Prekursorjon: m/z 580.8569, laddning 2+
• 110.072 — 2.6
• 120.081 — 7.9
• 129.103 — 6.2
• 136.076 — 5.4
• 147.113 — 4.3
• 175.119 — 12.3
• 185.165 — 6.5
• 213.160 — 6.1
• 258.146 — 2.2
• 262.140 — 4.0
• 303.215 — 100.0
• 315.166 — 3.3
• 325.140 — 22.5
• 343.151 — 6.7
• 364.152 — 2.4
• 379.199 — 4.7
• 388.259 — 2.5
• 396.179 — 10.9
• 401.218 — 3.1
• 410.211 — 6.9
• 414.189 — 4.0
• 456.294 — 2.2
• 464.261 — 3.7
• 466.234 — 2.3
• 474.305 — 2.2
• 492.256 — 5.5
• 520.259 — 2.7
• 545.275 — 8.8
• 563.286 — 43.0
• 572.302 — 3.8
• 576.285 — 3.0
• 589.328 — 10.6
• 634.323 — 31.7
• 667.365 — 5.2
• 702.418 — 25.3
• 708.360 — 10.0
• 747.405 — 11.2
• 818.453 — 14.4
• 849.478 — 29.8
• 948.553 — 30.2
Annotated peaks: 147.113 is y1 +K; 388.259 is y3 +LQ; 589.328 is y5 +SN; 702.418 is y6 +L; 849.478 is y7 +F; 948.553 is y8 +V; 213.160 is b2 +LV; 129.103 is y1-H2O; 258.146 is y2-NH3; 572.302 is y5-NH3; 185.165 is a2; 315.166 is LSN internal; 120.081 is F immonium
Ranked matches: {"LVVFLSNLQK": 0.99}
Mods: none; Chemical formula: C55H93N13O14; Theoretical neutral mass: 1159.6965 Da; Explained intensity: 29%; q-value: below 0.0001; Measured neutral mass: 1159.699 Da; Order not shown by the fragments: L1-V2, S6-N7, L8-Q9

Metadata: Species in the dataset: Homo sapiens and Toxoplasma gondii RH. Conditions of this sample: strain: RH AP2XII-1 mAID / AP2XI-2 mAID; material: infected human foreskin fibroblast cells; genotype: AP2XII-1 and AP2XI-2 conditional double knockdown (auxin-inducible degron); treatment: indole-3-acetic acid (AP2 depletion); time: 48 h; medium: DMEM with 10% fetal bovine serum. The digesting enzyme was trypsin. Acquisition was done on Q Exactive HF.